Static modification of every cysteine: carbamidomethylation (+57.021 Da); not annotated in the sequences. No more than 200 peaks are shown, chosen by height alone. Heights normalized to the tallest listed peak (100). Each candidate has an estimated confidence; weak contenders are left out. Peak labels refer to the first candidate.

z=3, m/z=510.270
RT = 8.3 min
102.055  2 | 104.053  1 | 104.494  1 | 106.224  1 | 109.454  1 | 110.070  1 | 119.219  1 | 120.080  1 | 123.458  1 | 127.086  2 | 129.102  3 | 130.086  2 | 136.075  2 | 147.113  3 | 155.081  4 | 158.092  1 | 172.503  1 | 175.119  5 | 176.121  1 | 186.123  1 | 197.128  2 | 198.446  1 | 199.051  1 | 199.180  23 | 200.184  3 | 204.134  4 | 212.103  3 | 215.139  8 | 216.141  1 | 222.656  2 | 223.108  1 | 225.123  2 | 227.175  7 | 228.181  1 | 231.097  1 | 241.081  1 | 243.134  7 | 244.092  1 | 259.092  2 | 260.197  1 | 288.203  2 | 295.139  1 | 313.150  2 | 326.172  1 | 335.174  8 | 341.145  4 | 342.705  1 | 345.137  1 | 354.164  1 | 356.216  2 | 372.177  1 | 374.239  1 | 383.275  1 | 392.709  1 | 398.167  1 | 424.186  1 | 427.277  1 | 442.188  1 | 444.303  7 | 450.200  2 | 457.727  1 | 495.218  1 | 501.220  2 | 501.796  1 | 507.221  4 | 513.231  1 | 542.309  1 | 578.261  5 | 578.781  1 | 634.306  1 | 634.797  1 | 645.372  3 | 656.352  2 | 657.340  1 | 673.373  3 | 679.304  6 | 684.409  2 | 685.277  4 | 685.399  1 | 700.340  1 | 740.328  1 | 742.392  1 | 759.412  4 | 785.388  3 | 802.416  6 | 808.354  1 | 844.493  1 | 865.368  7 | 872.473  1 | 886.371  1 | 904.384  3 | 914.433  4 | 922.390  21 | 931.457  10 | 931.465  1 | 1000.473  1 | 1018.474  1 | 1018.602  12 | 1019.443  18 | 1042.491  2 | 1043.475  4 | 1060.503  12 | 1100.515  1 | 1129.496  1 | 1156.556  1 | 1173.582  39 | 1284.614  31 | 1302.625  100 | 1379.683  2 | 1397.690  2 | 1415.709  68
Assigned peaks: 1302.625 (y10), 1415.709 (y11), 1173.582 (y9), 1284.614 (y10-H2O), 199.180 (a2), 1060.503 (y8), 931.457 (y7), 215.139 (int(LE-CO)), 227.175 (b2), 243.134 (int(LE)), 444.303 (y3), 802.416 (y6), 175.119 (y1), 1043.475 (y8-NH3), 914.433 (y7-NH3), 673.373 (y5), 785.388 (y6-NH3), 200.184 (a2 isotope), 1042.491 (y8-H2O), 288.203 (y2), 656.352 (y5-NH3), 1397.690 (y11-H2O), 222.656 (y3²⁺), 356.216 (b3), 102.055 (E immonium), 259.092 (int(EE)), 501.220 (int(ELEE)), 225.123 (int(LE-H2O)), 578.781 (y9-NH3²⁺), 427.277 (y3-NH3), 354.164 (int(ELE-H2O)), 241.081 (int(EE-H2O)), 1156.556 (y9-NH3), 244.092 (int(EN)), 228.181 (b2 isotope), 372.177 (int(ELE)), 542.309 (y4-NH3), 392.709 (y6-H2O²⁺), 231.097 (int(EE-CO)), 216.141 (int(LE-CO) isotope), 176.121 (y1 isotope), 158.092 (y1-NH3)
Plausible peptides:
1) ILELEEENDRLR (confident)
PTMs: none
Molecular formula: C64H109N19O24
Matched intensity: 70%
Bonds covered: 10 of 11
Order taken from the database: N8-D9

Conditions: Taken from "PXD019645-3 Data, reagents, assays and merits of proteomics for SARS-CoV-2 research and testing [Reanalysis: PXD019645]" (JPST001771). Experimental condition: material: cells. Proteins were proteolysed with trypsin. Instrument | Orbitrap Fusion Lumos.